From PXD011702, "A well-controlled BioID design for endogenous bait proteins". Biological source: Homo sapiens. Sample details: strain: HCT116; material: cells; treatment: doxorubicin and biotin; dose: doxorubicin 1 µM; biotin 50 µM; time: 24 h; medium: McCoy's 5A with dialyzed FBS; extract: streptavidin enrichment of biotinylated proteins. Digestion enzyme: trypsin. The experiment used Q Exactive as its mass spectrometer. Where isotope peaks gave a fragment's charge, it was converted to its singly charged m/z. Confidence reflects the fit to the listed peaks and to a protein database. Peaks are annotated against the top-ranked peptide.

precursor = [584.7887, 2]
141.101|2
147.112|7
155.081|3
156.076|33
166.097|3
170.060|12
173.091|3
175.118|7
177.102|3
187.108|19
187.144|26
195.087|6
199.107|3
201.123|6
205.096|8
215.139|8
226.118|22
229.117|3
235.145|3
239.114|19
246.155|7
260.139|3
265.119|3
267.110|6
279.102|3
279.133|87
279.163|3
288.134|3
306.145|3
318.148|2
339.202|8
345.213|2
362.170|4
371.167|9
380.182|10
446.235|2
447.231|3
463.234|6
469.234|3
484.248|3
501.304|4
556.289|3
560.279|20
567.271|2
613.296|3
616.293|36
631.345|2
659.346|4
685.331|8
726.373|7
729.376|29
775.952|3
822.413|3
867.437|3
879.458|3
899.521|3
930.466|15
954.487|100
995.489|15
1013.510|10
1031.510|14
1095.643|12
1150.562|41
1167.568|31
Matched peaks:
| m/z | ion |
|---|---|
| 156.076 | y1 +H |
| 371.167 | y3 +SQ |
| 484.248 | y4 +I |
| 613.296 | y5 +E |
| 726.373 | y6 +L |
| 930.466 | y8 +GF |
| 1031.510 | y9 +T |
| 239.114 | b2 +HT |
| 556.289 | b5 +GFL |
| 685.331 | b6 +E |
| 1013.510 | b9 +ISQ |
| 267.110 | y2-17 |
| 867.437 | b8-18 |
| 995.489 | b9-18 |
Possible sequences:
1. HTGFLEISQH - confident, 99%
Calculated monoisotopic mass: 1167.5673 Da | Matched intensity: 20% | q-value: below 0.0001 | Species: Homo sapiens | Residues the ladder does not order: G3-F4, S8-Q9